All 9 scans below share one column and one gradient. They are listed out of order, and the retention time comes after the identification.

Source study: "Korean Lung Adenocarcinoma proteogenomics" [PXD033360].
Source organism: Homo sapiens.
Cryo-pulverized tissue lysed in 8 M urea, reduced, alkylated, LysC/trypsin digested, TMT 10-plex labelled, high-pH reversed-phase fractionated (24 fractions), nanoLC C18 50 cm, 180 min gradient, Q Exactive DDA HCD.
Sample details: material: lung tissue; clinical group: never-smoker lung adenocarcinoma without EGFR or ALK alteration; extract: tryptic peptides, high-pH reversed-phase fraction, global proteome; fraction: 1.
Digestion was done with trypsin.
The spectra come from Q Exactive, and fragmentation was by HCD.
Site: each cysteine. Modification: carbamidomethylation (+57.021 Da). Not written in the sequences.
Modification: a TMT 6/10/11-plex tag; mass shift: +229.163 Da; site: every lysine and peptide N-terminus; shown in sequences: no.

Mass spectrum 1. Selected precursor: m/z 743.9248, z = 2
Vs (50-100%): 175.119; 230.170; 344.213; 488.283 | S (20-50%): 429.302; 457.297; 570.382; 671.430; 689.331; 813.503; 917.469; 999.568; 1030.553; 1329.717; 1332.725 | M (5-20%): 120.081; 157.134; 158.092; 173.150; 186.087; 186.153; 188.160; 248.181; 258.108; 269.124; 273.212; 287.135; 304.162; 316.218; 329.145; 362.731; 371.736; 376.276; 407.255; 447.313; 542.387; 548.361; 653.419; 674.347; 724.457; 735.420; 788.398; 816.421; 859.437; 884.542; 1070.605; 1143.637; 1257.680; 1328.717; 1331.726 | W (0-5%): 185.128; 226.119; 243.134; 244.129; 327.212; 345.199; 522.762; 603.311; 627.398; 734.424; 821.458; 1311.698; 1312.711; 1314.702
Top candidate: NLLTAAADAIER, 99%
Assignments:
mz,ion
175.119,y1
304.162,y2
488.283,y4
603.311,y5
674.347,y6
816.421,y8
917.469,y9
1030.553,y10
1143.637,y11
344.213,b1
457.297,b2
570.382,b3
671.430,b4
813.503,b6
884.542,b7
999.568,b8
1070.605,b9
158.092,y1-NH3
287.135,y2-NH3
653.419,b4-H2O
724.457,b5-H2O
316.218,a1
429.302,a2
542.387,a3
157.134,int. AI-CO
185.128,int. AI
226.119,int. TAA-H2O
243.134,int. IE
244.129,int. TAA
258.108,int. AAD
329.145,int. AAAD
230.170,tag ion
RT (min): 163.6

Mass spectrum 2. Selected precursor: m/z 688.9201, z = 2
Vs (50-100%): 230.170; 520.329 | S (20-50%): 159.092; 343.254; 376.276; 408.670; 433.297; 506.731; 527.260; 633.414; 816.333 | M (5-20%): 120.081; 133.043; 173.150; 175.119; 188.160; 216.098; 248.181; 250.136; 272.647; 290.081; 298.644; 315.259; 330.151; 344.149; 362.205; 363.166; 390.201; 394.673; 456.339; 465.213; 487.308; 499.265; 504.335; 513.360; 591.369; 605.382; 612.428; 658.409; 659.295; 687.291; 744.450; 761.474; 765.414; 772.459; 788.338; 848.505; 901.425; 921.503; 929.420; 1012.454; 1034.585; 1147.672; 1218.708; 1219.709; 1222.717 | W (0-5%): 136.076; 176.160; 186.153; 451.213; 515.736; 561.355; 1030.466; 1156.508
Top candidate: LIGVCTQK, 99%
Assignments:
mz,ion
376.276,y1
504.335,y2
605.382,y3
765.414,y4
921.503,y6
1034.585,y7
343.254,b1
456.339,b2
513.360,b3
612.428,b4
772.459,b5
487.308,y2-NH3
315.259,a1
133.043,imm C(cam)
230.170,tag ion
Likely interfering peptide: CHCELTWSQLSGK, 3+, precursor 688.68. Ions: y2 433.297, y3 520.329, b2 527.260, y4 633.414, b3 687.291, y5 761.474, b4 816.333, y6 848.505, b5 929.420, b6 1030.466
RT (min): 130.9

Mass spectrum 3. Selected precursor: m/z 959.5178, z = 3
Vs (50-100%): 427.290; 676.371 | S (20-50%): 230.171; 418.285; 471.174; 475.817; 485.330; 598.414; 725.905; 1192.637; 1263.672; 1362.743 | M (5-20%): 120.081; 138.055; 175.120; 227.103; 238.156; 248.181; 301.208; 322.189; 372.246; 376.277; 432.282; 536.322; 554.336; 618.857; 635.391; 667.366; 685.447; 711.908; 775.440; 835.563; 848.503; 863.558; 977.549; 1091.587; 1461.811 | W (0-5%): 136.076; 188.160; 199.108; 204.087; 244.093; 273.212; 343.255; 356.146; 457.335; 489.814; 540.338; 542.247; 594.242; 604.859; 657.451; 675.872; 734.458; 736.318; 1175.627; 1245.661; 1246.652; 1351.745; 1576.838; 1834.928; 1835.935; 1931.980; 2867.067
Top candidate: AAILSM[Oxidation]LPEEDVVATNENVVTLFR, 99%
Assignments:
mz,ion
175.120,y1
322.189,y2
536.322,y4
635.391,y5
734.458,y6
848.503,y7
977.549,y8
1091.587,y9
1192.637,y10
1263.672,y11
1362.743,y12
1461.811,y13
1576.838,y14
1834.928,y16
1931.980,y17
301.208,b1
372.246,b2
485.330,b3
598.414,b4
685.447,b5
1245.661,y11-H2O
1246.652,y11-NH3
273.212,a1
457.335,a3
657.451,a5
356.146,int. PEE
471.174,int. PEED
120.081,imm F
230.171,tag ion
1835.935,y16 M+1
RT (min): 168.3

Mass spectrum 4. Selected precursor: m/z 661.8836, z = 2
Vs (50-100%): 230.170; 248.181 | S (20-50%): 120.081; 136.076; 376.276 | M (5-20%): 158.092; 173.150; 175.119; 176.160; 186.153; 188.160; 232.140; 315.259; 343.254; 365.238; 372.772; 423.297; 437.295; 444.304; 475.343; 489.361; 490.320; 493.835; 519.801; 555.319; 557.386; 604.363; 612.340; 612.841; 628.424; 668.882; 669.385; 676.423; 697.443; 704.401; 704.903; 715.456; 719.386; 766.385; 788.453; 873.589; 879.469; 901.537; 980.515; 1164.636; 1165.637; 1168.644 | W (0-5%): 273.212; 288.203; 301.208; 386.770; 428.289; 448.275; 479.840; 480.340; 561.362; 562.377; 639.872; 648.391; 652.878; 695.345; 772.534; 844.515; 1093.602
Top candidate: LTLASFTQGR, 99%
Assignments:
mz,ion
175.119,y1
232.140,y2
695.345,y6
766.385,y7
879.469,y8
980.515,y9
343.254,b1
444.304,b2
557.386,b3
628.424,b4
715.456,b5
158.092,y1-NH3
697.443,b5-H2O
844.515,b6-H2O
315.259,a1
652.878,prec-H2O++
120.081,imm F
230.170,tag ion
RT (min): 152.6

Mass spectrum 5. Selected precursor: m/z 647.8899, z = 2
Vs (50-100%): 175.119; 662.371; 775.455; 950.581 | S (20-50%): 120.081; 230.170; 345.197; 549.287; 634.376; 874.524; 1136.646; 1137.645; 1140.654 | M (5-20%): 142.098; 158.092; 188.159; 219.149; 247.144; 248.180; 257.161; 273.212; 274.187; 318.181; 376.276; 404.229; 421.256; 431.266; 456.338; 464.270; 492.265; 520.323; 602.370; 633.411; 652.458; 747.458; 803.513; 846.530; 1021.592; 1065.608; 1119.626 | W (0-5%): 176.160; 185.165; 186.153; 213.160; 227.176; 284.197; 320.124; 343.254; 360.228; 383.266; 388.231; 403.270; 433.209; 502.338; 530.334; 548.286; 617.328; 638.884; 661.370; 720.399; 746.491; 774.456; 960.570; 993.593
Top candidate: DFGLLVFVR, 99%
Assignments:
mz,ion
175.119,y1
274.187,y2
421.256,y3
520.323,y4
633.411,y5
746.491,y6
803.513,y7
950.581,y8
345.197,b1
492.265,b2
549.287,b3
662.371,b4
775.455,b5
874.524,b6
1021.592,b7
158.092,y1-NH3
257.161,y2-NH3
404.229,y3-NH3
464.270,a2
634.376,a4
747.458,a5
846.530,a6
993.593,a7
638.884,prec-H2O++
185.165,int. LV-CO
213.160,int. LV
219.149,int. VF-CO
227.176,int. LL
247.144,int. VF
284.197,int. GLL
318.181,int. FGL
360.228,int. LVF
383.266,int. GLLV
431.266,int. FGLL
120.081,imm F
230.170,tag ion
RT (min): 174.6

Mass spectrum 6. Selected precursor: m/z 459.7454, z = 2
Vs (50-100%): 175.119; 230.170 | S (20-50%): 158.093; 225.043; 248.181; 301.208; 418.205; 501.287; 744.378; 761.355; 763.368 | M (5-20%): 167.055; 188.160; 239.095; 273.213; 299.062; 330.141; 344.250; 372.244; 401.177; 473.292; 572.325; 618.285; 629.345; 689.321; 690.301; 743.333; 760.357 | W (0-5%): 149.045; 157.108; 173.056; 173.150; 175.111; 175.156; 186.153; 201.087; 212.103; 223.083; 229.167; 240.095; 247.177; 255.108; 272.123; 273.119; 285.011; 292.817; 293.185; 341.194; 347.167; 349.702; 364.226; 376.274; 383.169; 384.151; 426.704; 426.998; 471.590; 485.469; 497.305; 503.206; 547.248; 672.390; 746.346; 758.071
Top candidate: AAEAGDR, 99%
Assignments:
mz,ion
175.119,y1
347.167,y3
418.205,y4
547.248,y5
618.285,y6
301.208,b1
372.244,b2
501.287,b3
572.325,b4
629.345,b5
744.378,b6
157.108,y1-H2O
158.093,y1-NH3
273.119,y2-NH3
330.141,y3-NH3
401.177,y4-NH3
273.213,a1
344.250,a2
473.292,a3
173.056,int. GD
201.087,int. AE
272.123,int. AEA
230.170,tag ion
RT (min): 57.9

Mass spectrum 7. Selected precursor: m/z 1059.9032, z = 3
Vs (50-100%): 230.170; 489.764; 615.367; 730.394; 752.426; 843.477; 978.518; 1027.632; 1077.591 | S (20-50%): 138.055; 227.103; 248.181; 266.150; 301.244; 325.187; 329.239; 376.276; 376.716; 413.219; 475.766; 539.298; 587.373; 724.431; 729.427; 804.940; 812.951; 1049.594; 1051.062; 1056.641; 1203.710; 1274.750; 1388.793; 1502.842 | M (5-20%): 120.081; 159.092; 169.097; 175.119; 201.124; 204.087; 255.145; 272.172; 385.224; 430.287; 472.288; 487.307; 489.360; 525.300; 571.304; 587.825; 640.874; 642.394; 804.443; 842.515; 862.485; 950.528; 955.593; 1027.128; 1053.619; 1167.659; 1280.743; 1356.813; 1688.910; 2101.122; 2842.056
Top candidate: VTGQHPEVPPAFWNNAFTLLSAVSLPR, 99%
Assignments:
mz,ion
175.119,y1
272.172,y2
472.288,y4
642.394,y6
729.427,y7
842.515,y8
955.593,y9
1056.641,y10
1203.710,y11
1274.750,y12
1388.793,y13
1502.842,y14
1688.910,y15
2101.122,y19
1051.062,y19++
329.239,b1
430.287,b2
487.307,b3
615.367,b4
752.426,b5
376.716,b5++
978.518,b7
489.764,b7++
1077.591,b8
539.298,b8++
587.825,b9++
255.145,y2-NH3
301.244,a1
587.373,a4
724.431,a5
950.528,a7
1049.594,a8
169.097,int. PA
201.124,int. LS
227.103,int. PE
266.150,int. PPA
413.219,int. PPAF
120.081,imm F
159.092,imm W
230.170,tag ion
RT (min): 179.5

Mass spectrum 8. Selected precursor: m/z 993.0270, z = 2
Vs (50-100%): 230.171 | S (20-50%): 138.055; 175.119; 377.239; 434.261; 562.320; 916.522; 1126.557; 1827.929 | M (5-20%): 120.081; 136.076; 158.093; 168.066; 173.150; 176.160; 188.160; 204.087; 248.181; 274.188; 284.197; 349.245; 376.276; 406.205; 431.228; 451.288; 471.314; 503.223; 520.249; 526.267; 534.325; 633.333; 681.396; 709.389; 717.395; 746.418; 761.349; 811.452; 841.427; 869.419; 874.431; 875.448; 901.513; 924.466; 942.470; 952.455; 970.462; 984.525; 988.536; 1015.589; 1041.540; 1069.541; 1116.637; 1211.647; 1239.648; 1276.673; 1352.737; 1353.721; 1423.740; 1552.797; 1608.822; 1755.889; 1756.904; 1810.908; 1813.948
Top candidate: FGQFCTVGILINSGSR, 99%
Assignments:
mz,ion
175.119,y1
406.205,y4
520.249,y5
633.333,y6
746.418,y7
916.522,y9
1015.589,y10
1116.637,y11
1276.673,y12
1423.740,y13
1608.822,y15
377.239,b1
434.261,b2
562.320,b3
709.389,b4
869.419,b5
970.462,b6
1069.541,b7
1126.557,b8
1239.648,b9
1352.737,b10
158.093,y1-NH3
503.223,y5-NH3
952.455,b6-H2O
349.245,a1
534.325,a3
681.396,a4
841.427,a5
942.470,a6
1041.540,a7
1211.647,a9
984.525,prec-NH3++
284.197,int. GIL
120.081,imm F
230.171,tag ion
RT (min): 167.7

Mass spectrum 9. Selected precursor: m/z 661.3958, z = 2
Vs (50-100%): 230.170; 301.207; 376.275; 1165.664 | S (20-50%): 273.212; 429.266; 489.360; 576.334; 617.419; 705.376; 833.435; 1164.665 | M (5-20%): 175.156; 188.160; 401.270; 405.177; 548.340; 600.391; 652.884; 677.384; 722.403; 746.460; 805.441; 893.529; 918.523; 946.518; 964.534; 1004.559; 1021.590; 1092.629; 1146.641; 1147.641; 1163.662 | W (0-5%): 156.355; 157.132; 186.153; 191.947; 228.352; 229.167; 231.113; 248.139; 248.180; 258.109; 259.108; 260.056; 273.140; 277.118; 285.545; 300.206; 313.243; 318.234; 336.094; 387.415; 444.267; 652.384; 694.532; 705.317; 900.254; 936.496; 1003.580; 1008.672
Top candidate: AQFEQLK, 99%
Assignments:
mz,ion
376.275,y1
489.360,y2
617.419,y3
746.460,y4
893.529,y5
1021.590,y6
301.207,b1
429.266,b2
576.334,b3
705.376,b4
833.435,b5
946.518,b6
600.391,y3-NH3
1003.580,y6-H2O
1004.559,y6-NH3
273.212,a1
401.270,a2
548.340,a3
677.384,a4
805.441,a5
918.523,a6
652.884,prec-NH3++
258.109,int. EQ
259.108,int. FE-H2O
277.118,int. FE
405.177,int. QFE
230.170,tag ion
RT (min): 125.6